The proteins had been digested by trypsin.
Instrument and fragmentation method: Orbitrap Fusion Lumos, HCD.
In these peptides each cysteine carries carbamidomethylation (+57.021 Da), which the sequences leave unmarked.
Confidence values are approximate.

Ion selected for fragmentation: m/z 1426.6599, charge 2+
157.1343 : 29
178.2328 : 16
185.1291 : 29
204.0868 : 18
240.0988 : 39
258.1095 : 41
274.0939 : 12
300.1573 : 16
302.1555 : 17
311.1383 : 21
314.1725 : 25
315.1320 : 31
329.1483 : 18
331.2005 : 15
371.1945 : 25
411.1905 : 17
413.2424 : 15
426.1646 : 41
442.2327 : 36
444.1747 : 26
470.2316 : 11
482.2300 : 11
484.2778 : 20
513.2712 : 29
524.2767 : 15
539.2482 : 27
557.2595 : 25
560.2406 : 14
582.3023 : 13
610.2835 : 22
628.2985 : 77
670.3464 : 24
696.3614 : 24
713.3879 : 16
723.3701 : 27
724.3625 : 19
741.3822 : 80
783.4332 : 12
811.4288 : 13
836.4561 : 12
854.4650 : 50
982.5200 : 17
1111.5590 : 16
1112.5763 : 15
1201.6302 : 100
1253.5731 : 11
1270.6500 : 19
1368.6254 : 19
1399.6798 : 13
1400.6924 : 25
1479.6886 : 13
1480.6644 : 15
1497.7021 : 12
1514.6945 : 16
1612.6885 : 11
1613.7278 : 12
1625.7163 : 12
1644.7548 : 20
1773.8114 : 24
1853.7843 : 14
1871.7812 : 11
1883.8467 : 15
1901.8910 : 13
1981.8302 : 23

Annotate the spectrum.
| m/z | ion |
|---|---|
| 1201.6302 | y11 |
| 1368.6254 | y12 |
| 1612.6885 | y14 |
| 185.1291 | b2 |
| 314.1725 | b3 |
| 442.2327 | b4 |
| 513.2712 | b5 |
| 628.2985 | b6 |
| 741.3822 | b7 |
| 854.4650 | b8 |
| 982.5200 | b9 |
| 1111.5590 | b10 |
| 1270.6500 | y12-H3PO4 |
| 1399.6798 | y13-H3PO4 |
| 1480.6644 | y13-NH3 |
| 1853.7843 | y16-NH3 |
| 1981.8302 | y17-NH3 |
| 610.2835 | b6-H2O |
| 723.3701 | b7-H2O |
| 724.3625 | b7-NH3 |
| 836.4561 | b8-H2O |
| 157.1343 | a2 |
| 713.3879 | a7 |
| 240.0988 | int(EQ-H2O) |
| 258.1095 | int(EQ) |
| 300.1573 | int(ADL) |
| 302.1555 | int(MGL) |
| 311.1383 | int(EQA-H2O) |
| 315.1320 | int(QAD) |
| 329.1483 | int(EQA) |
| 371.1945 | int(IEQ) |
| 413.2424 | int(ADLL) |
| 444.1747 | int(EQAD) |
| 484.2778 | int(LLQE) |

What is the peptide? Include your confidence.
AIEQADLLQEEDES[Phospho]PRSVLEEMGLA - confident

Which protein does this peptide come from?
AP-1 complex subunit sigma-1A (Ap1s1, P61967), residues 134 to 158.

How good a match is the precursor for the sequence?
Computed m/z 1426.6490, giving +7.6 ppm error.

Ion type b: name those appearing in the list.
b2, b3, b4, b5, b6, b7, b8, b9 and b10.